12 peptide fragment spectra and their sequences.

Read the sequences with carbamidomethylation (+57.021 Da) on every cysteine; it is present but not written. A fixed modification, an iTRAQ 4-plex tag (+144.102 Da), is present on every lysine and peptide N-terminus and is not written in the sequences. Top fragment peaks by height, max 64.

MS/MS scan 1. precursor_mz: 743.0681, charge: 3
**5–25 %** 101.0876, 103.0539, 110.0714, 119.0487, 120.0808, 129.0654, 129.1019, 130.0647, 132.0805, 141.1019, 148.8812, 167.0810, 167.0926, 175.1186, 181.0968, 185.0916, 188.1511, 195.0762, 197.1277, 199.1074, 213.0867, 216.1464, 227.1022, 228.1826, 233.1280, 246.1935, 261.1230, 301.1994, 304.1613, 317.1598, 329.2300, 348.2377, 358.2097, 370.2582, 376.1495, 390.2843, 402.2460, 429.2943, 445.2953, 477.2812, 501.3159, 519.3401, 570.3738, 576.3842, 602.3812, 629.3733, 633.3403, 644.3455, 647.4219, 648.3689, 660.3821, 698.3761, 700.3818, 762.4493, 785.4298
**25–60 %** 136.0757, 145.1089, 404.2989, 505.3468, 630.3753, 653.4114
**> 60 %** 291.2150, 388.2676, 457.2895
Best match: LPYDVTPEQALAHEEVK [0.90]
Labelled peaks: Imm-H = 110.0714 | Imm-Y = 136.0757 | intact tag = 145.1089 | y1 = 291.2150 | internal PYD = 376.1495 | y2 = 390.2843 | y3-H2O = 501.3159 | b4 = 633.3403 | y4 = 648.3689 | y5 = 785.4298

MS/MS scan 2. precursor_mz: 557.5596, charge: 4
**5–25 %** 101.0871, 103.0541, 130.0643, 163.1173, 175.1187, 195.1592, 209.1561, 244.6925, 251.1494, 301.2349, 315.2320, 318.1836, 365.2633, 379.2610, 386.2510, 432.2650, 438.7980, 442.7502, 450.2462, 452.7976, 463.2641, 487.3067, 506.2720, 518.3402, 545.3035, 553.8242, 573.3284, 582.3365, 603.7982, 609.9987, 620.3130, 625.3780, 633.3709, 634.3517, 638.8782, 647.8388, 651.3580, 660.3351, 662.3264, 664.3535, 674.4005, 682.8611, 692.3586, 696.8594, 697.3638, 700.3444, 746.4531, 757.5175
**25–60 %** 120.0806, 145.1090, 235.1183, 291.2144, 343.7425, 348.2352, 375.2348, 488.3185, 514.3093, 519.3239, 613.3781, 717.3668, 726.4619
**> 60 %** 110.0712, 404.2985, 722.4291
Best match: LQQVLHAGSGPCLPHLLSR [0.99]
Labelled peaks: Imm-H = 110.0712 | intact tag = 145.1090 | y1 = 175.1187 | y3 = 375.2348 | b2 = 386.2510 | b6^2+ = 432.2650 | y4 = 488.3185 | b3 = 514.3093 | b4 = 613.3781 | y5 = 625.3780 | y13^2+ = 682.8611 | b12^2+ = 696.8594 | b12^2+ isotope = 697.3638 | y6 = 722.4291 | b5 = 726.4619

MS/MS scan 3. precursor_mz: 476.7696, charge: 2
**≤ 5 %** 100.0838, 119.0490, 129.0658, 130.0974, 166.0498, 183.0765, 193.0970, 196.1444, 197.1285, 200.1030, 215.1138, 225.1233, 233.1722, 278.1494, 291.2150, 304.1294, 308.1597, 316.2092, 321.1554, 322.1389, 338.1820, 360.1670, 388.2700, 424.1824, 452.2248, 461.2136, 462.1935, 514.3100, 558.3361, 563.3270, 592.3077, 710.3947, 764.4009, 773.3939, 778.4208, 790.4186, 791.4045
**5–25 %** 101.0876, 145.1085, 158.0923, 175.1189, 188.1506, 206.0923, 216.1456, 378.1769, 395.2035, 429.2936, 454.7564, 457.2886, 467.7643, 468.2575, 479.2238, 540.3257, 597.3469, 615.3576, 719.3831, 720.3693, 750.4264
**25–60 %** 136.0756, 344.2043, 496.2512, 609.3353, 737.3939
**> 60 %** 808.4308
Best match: AQITGYR [0.99]
Labelled peaks: Imm-Y = 136.0756 | intact tag = 145.1085 | y1-NH3 = 158.0923 | y1 = 175.1189 | a1 = 188.1506 | b1 = 216.1456 | internal TGY-H2O = 304.1294 | a2 = 316.2092 | y2-NH3 = 321.1554 | internal TGY = 322.1389 | y2 = 338.1820 | b2 = 344.2043 | y3-NH3 = 378.1769 | y3 = 395.2035 | a3 = 429.2936 | b3 = 457.2886 | precursor-H2O^2+ = 467.7643 | precursor-NH3^2+ = 468.2575 | y4-NH3 = 479.2238 | y4 = 496.2512 | b4-H2O = 540.3257 | b4 = 558.3361 | y5-NH3 = 592.3077 | b5-H2O = 597.3469 | y5 = 609.3353 | b5 = 615.3576 | y6-H2O = 719.3831 | y6-NH3 = 720.3693 | y6 = 737.3939 | a6 = 750.4264 | b6 = 778.4208

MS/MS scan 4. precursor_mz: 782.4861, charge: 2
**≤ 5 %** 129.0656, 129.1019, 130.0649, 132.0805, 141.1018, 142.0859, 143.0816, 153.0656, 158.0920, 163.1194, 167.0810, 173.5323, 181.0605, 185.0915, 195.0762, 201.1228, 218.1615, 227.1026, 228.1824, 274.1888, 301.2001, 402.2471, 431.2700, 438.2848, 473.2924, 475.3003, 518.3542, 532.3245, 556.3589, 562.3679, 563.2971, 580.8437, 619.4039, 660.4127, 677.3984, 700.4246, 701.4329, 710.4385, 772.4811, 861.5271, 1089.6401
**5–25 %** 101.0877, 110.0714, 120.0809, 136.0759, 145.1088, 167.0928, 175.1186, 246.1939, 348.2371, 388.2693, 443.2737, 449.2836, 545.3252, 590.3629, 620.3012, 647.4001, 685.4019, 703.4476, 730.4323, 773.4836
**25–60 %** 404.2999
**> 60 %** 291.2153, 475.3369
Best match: TKETLLDAIK [0.99]
Labelled peaks: intact tag = 145.1088 | a1 = 218.1615 | y1-NH3 = 274.1888 | y1 = 291.2153 | internal KE = 402.2471 | y2 = 404.2999 | b5^2+ = 431.2700 | y3 = 475.3369 | b2 = 518.3542 | b7^2+ = 545.3252 | b8^2+ = 580.8437 | y4 = 590.3629 | a3 = 619.4039 | b3 = 647.4001 | y5 = 703.4476 | b4-H2O = 730.4323 | precursor-H2O^2+ = 773.4836 | b5 = 861.5271 | b7 = 1089.6401

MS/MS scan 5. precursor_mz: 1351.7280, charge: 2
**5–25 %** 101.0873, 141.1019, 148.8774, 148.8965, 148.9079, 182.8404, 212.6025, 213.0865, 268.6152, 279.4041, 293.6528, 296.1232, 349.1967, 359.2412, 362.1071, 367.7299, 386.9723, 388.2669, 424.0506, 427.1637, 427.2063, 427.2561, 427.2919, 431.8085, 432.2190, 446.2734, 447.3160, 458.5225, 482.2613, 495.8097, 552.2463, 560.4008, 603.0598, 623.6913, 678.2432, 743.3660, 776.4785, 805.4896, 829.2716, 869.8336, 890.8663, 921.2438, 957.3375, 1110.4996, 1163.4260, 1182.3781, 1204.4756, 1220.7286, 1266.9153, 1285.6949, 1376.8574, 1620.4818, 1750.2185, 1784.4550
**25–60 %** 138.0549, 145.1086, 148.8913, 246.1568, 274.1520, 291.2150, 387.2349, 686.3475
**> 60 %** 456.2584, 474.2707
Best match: EISPDTTLLDLQNNDISELRK [0.90]
Labelled peaks: intact tag = 145.1086 | internal PD = 213.0865 | a1 = 246.1568 | b1 = 274.1520 | y1 = 291.2150 | a2 = 359.2412 | b2 = 387.2349 | a3 = 446.2734 | y2 = 447.3160 | b3-H2O = 456.2584 | b3 = 474.2707 | y3 = 560.4008 | b5 = 686.3475 | y5 = 776.4785

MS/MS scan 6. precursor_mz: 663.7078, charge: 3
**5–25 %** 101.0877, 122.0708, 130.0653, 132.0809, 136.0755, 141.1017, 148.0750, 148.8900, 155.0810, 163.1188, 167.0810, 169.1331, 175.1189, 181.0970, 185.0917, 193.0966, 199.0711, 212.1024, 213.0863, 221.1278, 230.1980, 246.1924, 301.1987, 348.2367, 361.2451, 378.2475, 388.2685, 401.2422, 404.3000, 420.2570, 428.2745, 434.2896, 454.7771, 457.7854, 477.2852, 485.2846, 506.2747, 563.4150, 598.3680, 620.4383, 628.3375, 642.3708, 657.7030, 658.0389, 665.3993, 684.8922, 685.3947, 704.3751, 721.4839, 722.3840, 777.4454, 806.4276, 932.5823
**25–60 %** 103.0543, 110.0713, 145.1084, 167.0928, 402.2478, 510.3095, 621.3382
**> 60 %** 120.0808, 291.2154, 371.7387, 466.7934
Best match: LTFDTTFSPNTGKK [0.99]
Labelled peaks: Imm-F = 120.0808 | intact tag = 145.1084 | a1 = 230.1980 | y1 = 291.2154 | y4^2+ = 361.2451 | y6-H2O^2+ = 457.7854 | y6^2+ = 466.7934 | y7^2+ = 510.3095 | y2 = 563.4150 | y3 = 620.4383 | b4 = 621.3382 | internal PNTGK = 642.3708 | precursor-H2O^3+ = 657.7030 | precursor-H2O^3+ isotope = 658.0389 | y10^2+ = 684.8922 | b5-H2O = 704.3751 | y4 = 721.4839 | b5 = 722.3840 | y6 = 932.5823

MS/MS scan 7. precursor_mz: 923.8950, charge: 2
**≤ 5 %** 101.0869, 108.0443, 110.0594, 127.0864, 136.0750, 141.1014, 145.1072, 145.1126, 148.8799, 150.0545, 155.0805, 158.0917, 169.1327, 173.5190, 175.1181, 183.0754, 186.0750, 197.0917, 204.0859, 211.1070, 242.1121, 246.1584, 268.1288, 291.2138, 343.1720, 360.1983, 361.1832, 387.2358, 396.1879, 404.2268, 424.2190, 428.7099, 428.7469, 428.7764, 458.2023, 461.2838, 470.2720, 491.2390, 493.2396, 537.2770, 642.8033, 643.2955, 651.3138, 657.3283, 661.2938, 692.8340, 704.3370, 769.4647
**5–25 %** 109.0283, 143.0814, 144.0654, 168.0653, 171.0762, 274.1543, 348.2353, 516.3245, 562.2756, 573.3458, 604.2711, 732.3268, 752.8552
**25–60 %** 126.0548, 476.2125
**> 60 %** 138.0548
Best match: ESDQGAYTCEAMNAR [0.99]
Labelled peaks: Imm-Y = 136.0750 | y1-NH3 = 158.0917 | y1 = 175.1181 | y2 = 246.1584 | b1 = 274.1543 | b2-H2O = 343.1720 | y3 = 360.1983 | b2 = 361.1832 | b3-H2O = 458.2023 | b3 = 476.2125 | y4 = 491.2390 | y5 = 562.2756 | b4 = 604.2711 | b5 = 661.2938 | a6 = 704.3370 | b6 = 732.3268

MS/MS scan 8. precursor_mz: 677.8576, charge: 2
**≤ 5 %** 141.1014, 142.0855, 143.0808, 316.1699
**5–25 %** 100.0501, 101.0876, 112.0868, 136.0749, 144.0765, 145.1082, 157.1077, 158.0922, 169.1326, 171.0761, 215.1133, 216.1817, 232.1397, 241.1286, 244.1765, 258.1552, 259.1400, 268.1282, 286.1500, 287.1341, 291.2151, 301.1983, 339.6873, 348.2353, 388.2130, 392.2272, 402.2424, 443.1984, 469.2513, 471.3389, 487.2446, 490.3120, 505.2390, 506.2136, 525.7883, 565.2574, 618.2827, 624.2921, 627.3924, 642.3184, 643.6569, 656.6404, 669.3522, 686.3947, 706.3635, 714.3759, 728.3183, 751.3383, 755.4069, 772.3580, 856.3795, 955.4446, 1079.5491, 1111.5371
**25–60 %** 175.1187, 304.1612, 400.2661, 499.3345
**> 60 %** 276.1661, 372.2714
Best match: VGVVQYSSDTR [0.99]
Labelled peaks: Imm-R-NH3 = 112.0868 | Imm-Y = 136.0749 | intact tag = 145.1082 | y1-H2O = 157.1077 | y1-NH3 = 158.0922 | y1 = 175.1187 | a1 = 216.1817 | b1 = 244.1765 | y2-H2O = 258.1552 | y2-NH3 = 259.1400 | y2 = 276.1661 | b2 = 301.1983 | a3 = 372.2714 | b3 = 400.2661 | a4 = 471.3389 | b4 = 499.3345 | y5 = 565.2574 | b5 = 627.3924 | y6 = 728.3183 | y7 = 856.3795 | y8 = 955.4446 | b9 = 1079.5491 | y10 = 1111.5371

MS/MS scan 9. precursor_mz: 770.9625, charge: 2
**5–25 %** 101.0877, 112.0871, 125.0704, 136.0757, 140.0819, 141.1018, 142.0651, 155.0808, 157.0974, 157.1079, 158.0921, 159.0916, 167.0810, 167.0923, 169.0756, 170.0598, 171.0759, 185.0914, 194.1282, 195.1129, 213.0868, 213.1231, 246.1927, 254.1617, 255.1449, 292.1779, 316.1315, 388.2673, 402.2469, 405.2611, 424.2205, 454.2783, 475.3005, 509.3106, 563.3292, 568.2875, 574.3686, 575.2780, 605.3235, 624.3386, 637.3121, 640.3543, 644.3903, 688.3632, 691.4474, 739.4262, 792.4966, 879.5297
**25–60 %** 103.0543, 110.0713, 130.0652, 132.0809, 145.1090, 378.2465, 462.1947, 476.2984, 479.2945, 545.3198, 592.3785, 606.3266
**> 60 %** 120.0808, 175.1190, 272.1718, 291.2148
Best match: FLASVSTVLTSK [0.99]
Labelled peaks: Imm-F = 120.0808 | intact tag = 145.1090 | y1 = 291.2148 | b1 = 292.1779 | y2 = 378.2465 | b2 = 405.2611 | b3 = 476.2984 | y3 = 479.2945 | b4-H2O = 545.3198 | b4 = 563.3292 | y4-H2O = 574.3686 | y4 = 592.3785 | b5-H2O = 644.3903 | y5 = 691.4474 | y6 = 792.4966 | y7 = 879.5297

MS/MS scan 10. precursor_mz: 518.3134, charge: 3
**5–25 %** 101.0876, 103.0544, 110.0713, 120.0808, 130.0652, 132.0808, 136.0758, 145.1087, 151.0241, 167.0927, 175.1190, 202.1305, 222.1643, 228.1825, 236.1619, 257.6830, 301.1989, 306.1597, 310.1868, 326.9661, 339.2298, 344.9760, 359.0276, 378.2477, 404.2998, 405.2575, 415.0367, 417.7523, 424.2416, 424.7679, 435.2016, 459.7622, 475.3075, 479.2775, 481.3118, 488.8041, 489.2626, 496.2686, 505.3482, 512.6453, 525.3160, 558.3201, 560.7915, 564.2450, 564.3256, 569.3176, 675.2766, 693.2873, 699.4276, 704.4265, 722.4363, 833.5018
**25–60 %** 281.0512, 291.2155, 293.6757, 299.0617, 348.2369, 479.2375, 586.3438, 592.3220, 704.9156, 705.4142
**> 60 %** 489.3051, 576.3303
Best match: GYNLLKPMGK [0.99]
Labelled peaks: Imm-Y = 136.0758 | intact tag = 145.1087 | b1 = 202.1305 | y1 = 291.2155 | y2 = 348.2369 | y5^2+ = 424.7679 | b3 = 479.2375 | y3 = 479.2775 | y6^2+ = 481.3118 | b6^2+ = 489.3051 | y4-H2O = 558.3201 | a4 = 564.3256 | y4 = 576.3303 | b4 = 592.3220

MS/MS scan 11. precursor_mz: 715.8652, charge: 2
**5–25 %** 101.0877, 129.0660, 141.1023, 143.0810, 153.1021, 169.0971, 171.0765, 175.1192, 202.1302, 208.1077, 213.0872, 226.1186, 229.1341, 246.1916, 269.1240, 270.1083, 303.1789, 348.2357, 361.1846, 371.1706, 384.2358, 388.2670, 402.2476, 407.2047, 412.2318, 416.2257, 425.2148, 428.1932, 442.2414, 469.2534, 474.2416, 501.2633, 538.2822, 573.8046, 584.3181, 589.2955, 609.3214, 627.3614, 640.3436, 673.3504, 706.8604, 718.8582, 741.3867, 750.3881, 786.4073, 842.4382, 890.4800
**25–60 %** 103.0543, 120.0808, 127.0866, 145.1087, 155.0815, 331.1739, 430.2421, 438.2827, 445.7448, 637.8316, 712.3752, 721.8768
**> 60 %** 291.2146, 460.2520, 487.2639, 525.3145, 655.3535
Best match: VTDETTDSFK [0.99]
Labelled peaks: Imm-F = 120.0808 | intact tag = 145.1087 | y1 = 291.2146 | y2 = 438.2827 | b3-H2O = 442.2414 | b3 = 460.2520 | y3 = 525.3145 | b4 = 589.2955 | y4 = 640.3436 | precursor-H2O^2+ = 706.8604 | y5 = 741.3867 | y6 = 842.4382

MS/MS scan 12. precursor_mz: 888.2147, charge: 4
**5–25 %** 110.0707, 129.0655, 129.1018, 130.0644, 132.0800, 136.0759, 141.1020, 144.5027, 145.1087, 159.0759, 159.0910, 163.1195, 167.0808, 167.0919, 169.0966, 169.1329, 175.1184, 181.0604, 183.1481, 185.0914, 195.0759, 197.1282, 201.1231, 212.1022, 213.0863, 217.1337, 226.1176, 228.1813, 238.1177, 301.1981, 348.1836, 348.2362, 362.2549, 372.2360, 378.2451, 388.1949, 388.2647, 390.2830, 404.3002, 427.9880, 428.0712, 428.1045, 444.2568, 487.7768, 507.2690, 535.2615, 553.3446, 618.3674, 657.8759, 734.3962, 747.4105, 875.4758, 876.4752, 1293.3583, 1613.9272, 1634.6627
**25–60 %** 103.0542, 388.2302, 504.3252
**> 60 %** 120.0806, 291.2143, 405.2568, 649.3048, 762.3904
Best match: DQFNLIVFSTEATQWRPSLVPASAENVNK [0.90]
Labelled peaks: Imm-F = 120.0806 | internal PA-CO = 141.1020 | intact tag = 145.1087 | internal AS = 159.0759 | Imm-W = 159.0910 | internal PS-H2O = 167.0808 | internal PA = 169.0966 | internal VP-CO = 169.1329 | internal PS = 185.0914 | internal VP = 197.1282 | internal SL = 201.1231 | y1 = 291.2143 | b2 = 388.1949 | y2-NH3 = 388.2302 | y2 = 405.2568 | y3 = 504.3252 | a3 = 507.2690 | b3 = 535.2615 | y4 = 618.3674 | b4 = 649.3048 | a5 = 734.3962 | y5 = 747.4105 | b5 = 762.3904 | b6 = 875.4758

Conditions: Taxon: Homo sapiens. Conditions of this sample: material: brain vessel tissue; groups in itraq mix: control and three intracranial aneurysm subgroups (pooled). The peptides come from proteins digested with trypsin. The instrument in this experiment was LTQ Orbitrap; ions were fragmented by HCD.